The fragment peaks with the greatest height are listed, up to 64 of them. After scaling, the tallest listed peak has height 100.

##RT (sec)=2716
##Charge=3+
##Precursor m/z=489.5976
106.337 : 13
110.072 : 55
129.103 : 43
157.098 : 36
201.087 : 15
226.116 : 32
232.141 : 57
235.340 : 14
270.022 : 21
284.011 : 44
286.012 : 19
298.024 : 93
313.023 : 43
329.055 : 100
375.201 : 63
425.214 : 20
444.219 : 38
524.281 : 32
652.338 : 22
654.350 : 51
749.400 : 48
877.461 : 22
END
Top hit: KLM[Oxidation]STVHPLPDGR
Posterior probability: 90%
Chemical formula: C63H107N19O19S; Bond coverage: 3 of 12; Protein match: P-type Ca(2+) transporter (SP_1551, A0A0H2UQU8); Location: 446-458; Species: Streptococcus pneumoniae; Neutral mass: 1465.771 Da
Assigned peaks: imm. H 110.072, y2 232.141, int(STVH) 425.214, y4 444.219, y6 654.350

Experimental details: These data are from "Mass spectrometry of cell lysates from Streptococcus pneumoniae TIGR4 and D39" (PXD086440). Organisms in this study: Streptococcus pneumoniae TIGR4 and Streptococcus pneumoniae D39. The peptides result from digestion with trypsin. These spectra were measured on Q Exactive HF.